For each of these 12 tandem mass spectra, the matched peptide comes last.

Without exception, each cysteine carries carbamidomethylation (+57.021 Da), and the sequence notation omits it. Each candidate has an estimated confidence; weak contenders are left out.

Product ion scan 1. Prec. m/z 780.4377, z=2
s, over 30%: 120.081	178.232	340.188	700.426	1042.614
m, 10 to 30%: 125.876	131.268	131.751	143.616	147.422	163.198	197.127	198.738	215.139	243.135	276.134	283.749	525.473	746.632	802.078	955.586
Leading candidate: ELFQSVGVPLEITK - 90%
Chemical formula: C72H118N16O22
Bond coverage: 4 of 13
Order not fixed by the main ion series: E1-L2, F3-Q4, V6-V8, P9-K14
Annotated peaks:
* 700.426 = y6+
* 955.586 = y9+
* 1042.614 = y10+
* 243.135 = b2+
* 215.139 = a2+
* 197.127 = int VP
* 276.134 = int FQ
* 340.188 = int PLE
* 120.081 = immonium F

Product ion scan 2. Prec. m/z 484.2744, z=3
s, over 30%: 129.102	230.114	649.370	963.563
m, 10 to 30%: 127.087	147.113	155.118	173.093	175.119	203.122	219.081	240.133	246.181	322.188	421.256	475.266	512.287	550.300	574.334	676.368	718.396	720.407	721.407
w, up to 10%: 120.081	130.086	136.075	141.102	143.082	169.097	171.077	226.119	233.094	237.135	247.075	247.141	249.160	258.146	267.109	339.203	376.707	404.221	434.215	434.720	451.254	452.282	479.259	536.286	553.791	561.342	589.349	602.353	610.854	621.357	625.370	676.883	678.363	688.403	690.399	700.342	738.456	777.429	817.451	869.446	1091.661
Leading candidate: VMEKPQLLHEVK - 99%
Chemical formula: C65H111N17O18S
Bond coverage: 9 of 11
Order not fixed by the main ion series: P5-Q6, H9-E10
Annotated peaks:
* 147.113 = y1+
* 246.181 = y2+
* 512.287 = y4+
* 625.370 = y5+
* 738.456 = y6+
* 963.563 = y8+
* 1091.661 = y9+
* 610.854 = y10++
* 676.368 = y11++
* 451.254 = y11+++
* 129.102 = y1-H2O+
* 130.086 = y1-NH3+
* 203.122 = a2+
* 339.203 = int PQL
* 479.259 = int LHEV
* 589.349 = int PQLLH

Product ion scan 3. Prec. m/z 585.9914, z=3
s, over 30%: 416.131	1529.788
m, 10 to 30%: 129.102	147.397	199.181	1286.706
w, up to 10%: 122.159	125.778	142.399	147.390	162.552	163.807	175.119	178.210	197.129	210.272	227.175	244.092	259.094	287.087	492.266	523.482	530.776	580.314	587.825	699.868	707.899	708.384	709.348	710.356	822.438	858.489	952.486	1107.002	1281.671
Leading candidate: LLDQIILVDDASERR - 90%
Chemical formula: C75H130N22O26
Bond coverage: 4 of 14
Order not fixed by the main ion series: D3-Q4, L7-R14
Annotated peaks:
* 175.119 = y1+
* 530.776 = y9++
* 1286.706 = y11+
* 1529.788 = y13+
* 227.175 = b2+
* 199.181 = a2+
* 580.314 = precursor-NH3+++
* 244.092 = int DQ

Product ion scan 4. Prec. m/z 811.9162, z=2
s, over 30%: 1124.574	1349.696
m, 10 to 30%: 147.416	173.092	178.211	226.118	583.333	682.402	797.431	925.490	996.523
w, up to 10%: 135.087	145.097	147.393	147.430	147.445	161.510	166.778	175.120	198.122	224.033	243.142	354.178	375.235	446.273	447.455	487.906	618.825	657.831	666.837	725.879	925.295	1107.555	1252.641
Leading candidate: TATPQQAQDVHASLR - 99%
Chemical formula: C67H111N23O24
Bond coverage: 12 of 14
Order not fixed by the main ion series: T1-A2, S13-L14
Annotated peaks:
* 175.120 = y1+
* 375.235 = y3+
* 446.273 = y4+
* 583.333 = y5+
* 682.402 = y6+
* 797.431 = y7+
* 925.490 = y8+
* 996.523 = y9+
* 1124.574 = y10+
* 1252.641 = y11+
* 1349.696 = y12+
* 725.879 = y13++
* 173.092 = b2+
* 1107.555 = y10-NH3+
* 666.837 = y12-NH3++
* 145.097 = a2+
* 226.118 = int PQ
* 354.178 = int PQQ

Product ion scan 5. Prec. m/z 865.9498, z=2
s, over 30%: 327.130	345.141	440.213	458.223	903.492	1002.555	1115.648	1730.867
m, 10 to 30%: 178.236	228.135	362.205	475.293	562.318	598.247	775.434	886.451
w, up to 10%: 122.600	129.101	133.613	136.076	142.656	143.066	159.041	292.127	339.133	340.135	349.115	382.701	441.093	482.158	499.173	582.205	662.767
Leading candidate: EGDTNVLVQNVSIGSAK - 90%
Chemical formula: C72H123N21O28
Bond coverage: 7 of 16
Order not fixed by the main ion series: E1-V6, N10-V11, G14-K17
Annotated peaks:
* 362.205 = y4+
* 475.293 = y5+
* 562.318 = y6+
* 775.434 = y8+
* 903.492 = y9+
* 1002.555 = y10+
* 1115.648 = y11+
* 129.101 = y1-H2O+
* 598.247 = b6-H2O+

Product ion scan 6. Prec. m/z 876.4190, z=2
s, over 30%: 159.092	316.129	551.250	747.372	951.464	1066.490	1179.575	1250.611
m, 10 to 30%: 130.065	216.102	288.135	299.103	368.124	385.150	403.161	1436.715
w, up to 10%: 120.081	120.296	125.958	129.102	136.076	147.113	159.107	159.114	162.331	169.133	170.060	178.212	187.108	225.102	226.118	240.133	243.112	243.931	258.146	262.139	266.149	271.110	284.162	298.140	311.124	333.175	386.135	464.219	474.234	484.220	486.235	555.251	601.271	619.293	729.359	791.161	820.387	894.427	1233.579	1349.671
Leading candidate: WESVALDGFPVSMADK - 99%
Chemical formula: C79H118N18O25S
Bond coverage: 13 of 15
Order not fixed by the main ion series: W1-E2, P10-V11
Annotated peaks:
* 147.113 = y1+
* 262.139 = y2+
* 333.175 = y3+
* 464.219 = y4+
* 551.250 = y5+
* 747.372 = y7+
* 894.427 = y8+
* 951.464 = y9+
* 1066.490 = y10+
* 1179.575 = y11+
* 1250.611 = y12+
* 1349.671 = y13+
* 1436.715 = y14+
* 316.129 = b2+
* 403.161 = b3+
* 129.102 = y1-H2O+
* 729.359 = y7-H2O+
* 1233.579 = y12-NH3+
* 385.150 = b3-H2O+
* 484.220 = b4-H2O+
* 555.251 = b5-H2O+
* 288.135 = a2+
* 159.114 = int SV-CO
* 187.108 = int SV
* 240.133 = int SVA-H2O
* 258.146 = int SVA
* 266.149 = int PVS-H2O
* 284.162 = int PVS
* 486.235 = int PVSMA
* 120.081 = immonium F
* 159.092 = immonium W

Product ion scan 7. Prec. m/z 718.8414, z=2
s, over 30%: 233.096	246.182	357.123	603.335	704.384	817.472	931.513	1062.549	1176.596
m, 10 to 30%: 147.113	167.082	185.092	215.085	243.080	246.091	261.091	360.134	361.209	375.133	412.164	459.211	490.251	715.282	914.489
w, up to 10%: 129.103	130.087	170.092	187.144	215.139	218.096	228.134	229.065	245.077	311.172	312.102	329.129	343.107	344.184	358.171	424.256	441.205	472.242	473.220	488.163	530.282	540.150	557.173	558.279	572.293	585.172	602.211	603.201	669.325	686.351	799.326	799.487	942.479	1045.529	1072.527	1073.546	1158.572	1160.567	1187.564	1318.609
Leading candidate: EMNMNITLEDVK - 99%
Chemical formula: C59H101N15O22S2
Bond coverage: 10 of 11
Order not fixed by the main ion series: E1-M2
Annotated peaks:
* 147.113 = y1+
* 246.182 = y2+
* 361.209 = y3+
* 490.251 = y4+
* 603.335 = y5+
* 704.384 = y6+
* 817.472 = y7+
* 931.513 = y8+
* 1062.549 = y9+
* 1176.596 = y10+
* 261.091 = b2+
* 375.133 = b3+
* 129.103 = y1-H2O+
* 130.087 = y1-NH3+
* 344.184 = y3-NH3+
* 472.242 = y4-H2O+
* 473.220 = y4-NH3+
* 914.489 = y8-NH3+
* 1045.529 = y9-NH3+
* 243.080 = b2-H2O+
* 357.123 = b3-H2O+
* 488.163 = b4-H2O+
* 602.211 = b5-H2O+
* 233.096 = a2+
* 187.144 = int IT-CO
* 215.139 = int IT
* 218.096 = int MN-CO
* 228.134 = int NI
* 245.077 = int ED
* 246.091 = int MN
* 360.134 = int NMN
* 459.211 = int TLED

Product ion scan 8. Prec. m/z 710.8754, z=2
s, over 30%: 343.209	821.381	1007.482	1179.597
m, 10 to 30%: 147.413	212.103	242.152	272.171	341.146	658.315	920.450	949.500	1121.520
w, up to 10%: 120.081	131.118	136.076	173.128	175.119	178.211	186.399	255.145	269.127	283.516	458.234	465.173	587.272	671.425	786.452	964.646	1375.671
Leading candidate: IQTEYDNLVAVR - 90%
Chemical formula: C62H101N17O21
Bond coverage: 5 of 11
Order not fixed by the main ion series: I1-Q2, T3-E4, N7-V11
Annotated peaks:
* 175.119 = y1+
* 671.425 = y6+
* 786.452 = y7+
* 949.500 = y8+
* 1179.597 = y10+
* 242.152 = b2+
* 136.076 = immonium Y

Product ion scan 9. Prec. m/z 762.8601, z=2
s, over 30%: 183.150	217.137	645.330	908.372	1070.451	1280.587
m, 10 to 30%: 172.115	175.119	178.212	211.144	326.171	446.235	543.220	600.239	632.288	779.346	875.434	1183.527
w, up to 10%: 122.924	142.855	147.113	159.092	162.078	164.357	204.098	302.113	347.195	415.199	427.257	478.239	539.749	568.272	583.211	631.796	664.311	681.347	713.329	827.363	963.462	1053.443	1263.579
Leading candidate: MIPLDQNIGHSDQG - 99%
Chemical formula: C63H101N19O23S
Bond coverage: 8 of 13
Order not fixed by the main ion series: M1-I2, D5-Q6, H10-D12, Q13-G14
Annotated peaks:
* 204.098 = y2+
* 543.220 = y5+
* 600.239 = y6+
* 713.329 = y7+
* 827.363 = y8+
* 1070.451 = y10+
* 1183.527 = y11+
* 1280.587 = y12+
* 583.211 = y6-NH3+
* 631.796 = y12-H2O++
* 632.288 = y12-NH3++
* 217.137 = a2+
* 183.150 = int IP-CO
* 211.144 = int IP
* 326.171 = int PLD
* 568.272 = int PLDQN

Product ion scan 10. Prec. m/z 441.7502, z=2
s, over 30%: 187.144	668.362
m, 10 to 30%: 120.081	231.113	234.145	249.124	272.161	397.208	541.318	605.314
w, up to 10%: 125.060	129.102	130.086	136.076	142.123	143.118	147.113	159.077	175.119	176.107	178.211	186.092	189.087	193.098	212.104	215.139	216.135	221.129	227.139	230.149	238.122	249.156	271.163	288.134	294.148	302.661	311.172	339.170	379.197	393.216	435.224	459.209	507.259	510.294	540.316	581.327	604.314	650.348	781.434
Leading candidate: TISAIYSK - 99%
Chemical formula: C40H67N9O13
Bond coverage: 6 of 7
Order not fixed by the main ion series: T1-I2
Annotated peaks:
* 147.113 = y1+
* 234.145 = y2+
* 397.208 = y3+
* 510.294 = y4+
* 581.327 = y5+
* 668.362 = y6+
* 215.139 = b2+
* 129.102 = y1-H2O+
* 130.086 = y1-NH3+
* 216.135 = y2-H2O+
* 379.197 = y3-H2O+
* 650.348 = y6-H2O+
* 187.144 = a2+
* 159.077 = int SA
* 272.161 = int ISA
* 435.224 = int SAIY
* 136.076 = immonium Y

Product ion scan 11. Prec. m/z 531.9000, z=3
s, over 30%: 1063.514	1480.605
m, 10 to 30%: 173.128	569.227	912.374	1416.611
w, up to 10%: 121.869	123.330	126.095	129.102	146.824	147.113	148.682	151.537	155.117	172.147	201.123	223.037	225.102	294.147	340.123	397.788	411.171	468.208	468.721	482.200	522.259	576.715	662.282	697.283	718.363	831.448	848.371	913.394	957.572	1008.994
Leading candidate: LSAASHDPYNEDM(ox)K - 90%
Chemical formula: C66H100N18O26S
Bond coverage: 5 of 13
Order not fixed by the main ion series: A3-D7, P8-D12
Annotated peaks:
* 147.113 = y1+
* 294.147 = y2+
* 912.374 = y7+
* 697.283 = y12++
* 1480.605 = y13+
* 201.123 = b2+
* 129.102 = y1-H2O+
* 173.128 = a2+
* 340.123 = int SHD

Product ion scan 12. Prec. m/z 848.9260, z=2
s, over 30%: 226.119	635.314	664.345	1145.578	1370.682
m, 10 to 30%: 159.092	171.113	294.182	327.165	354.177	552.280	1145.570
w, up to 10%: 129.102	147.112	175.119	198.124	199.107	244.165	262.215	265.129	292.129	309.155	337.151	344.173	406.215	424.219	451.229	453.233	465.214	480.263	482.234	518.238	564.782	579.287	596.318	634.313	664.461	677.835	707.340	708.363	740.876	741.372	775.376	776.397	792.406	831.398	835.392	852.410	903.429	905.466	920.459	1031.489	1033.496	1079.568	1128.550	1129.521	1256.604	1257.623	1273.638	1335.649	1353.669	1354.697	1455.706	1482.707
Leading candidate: TPQPQPQQQPSWFK - 99%
Chemical formula: C78H113N21O22
Bond coverage: 10 of 13
Order not fixed by the main ion series: T1-P2, P6-Q7, P10-S11
Annotated peaks:
* 147.112 = y1+
* 294.182 = y2+
* 480.263 = y3+
* 664.345 = y5+
* 792.406 = y6+
* 920.459 = y7+
* 1145.570 = y9+
* 1273.638 = y10+
* 1370.682 = y11+
* 199.107 = b2+
* 327.165 = b3+
* 424.219 = b4+
* 552.280 = b5+
* 1033.496 = b9+
* 129.102 = y1-H2O+
* 775.376 = y6-NH3+
* 903.429 = y7-NH3+
* 1031.489 = y8-NH3+
* 1128.550 = y9-NH3+
* 564.782 = y9-NH3++
* 1256.604 = y10-NH3+
* 1353.669 = y11-NH3+
* 740.876 = y12-H2O++
* 741.372 = y12-NH3++
* 309.155 = b3-H2O+
* 406.215 = b4-H2O+
* 171.113 = a2+
* 198.124 = int PQ-CO
* 226.119 = int PQ
* 354.177 = int QPQ
* 451.229 = int PQPQ
* 482.234 = int QPQQ
* 518.238 = int PSWF
* 579.287 = int PQPQQ
* 159.092 = immonium W

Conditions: Organisms in this study: Spodoptera frugiperda and Trichoplusia ni. Digestion was done with trypsin. Charge deconvolution was applied to those fragments whose charge was readable.